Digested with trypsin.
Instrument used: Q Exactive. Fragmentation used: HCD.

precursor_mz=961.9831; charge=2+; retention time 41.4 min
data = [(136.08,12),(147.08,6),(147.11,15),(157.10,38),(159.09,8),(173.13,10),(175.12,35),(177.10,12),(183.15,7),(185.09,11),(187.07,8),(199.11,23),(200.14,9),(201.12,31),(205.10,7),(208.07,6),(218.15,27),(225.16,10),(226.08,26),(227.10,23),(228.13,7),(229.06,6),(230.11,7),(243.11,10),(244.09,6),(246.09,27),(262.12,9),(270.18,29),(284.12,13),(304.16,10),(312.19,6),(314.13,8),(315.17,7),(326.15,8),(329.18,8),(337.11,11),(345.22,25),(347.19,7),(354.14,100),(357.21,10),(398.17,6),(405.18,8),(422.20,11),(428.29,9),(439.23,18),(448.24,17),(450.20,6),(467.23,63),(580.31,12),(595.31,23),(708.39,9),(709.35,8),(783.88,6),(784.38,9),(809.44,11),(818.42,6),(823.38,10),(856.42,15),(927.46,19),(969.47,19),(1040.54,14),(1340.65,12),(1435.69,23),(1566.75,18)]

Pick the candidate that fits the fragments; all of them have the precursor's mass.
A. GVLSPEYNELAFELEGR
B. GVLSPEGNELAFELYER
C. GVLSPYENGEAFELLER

(B)
Matches (b and y ions) = 7 for A, 14 for B and 7 for C.

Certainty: secure, 99%
Ions assigned: 136.08 = imm Y | 157.10 = b2 | 175.12 = y1 | 270.18 = b3 | 284.12 = PEG internal | 304.16 = y2 | 314.13 = SPE internal | 357.21 = b4 | 398.17 = PEGN internal | 450.20 = y3-NH3 | 467.23 = y3 | 580.31 = y4 | 709.35 = y5 | 783.88 = y13++ | 784.38 = y13++ iso1 | 856.42 = y6 | 927.46 = y7 | 1040.54 = y8 | 1340.65 = y11 | 1566.75 = y13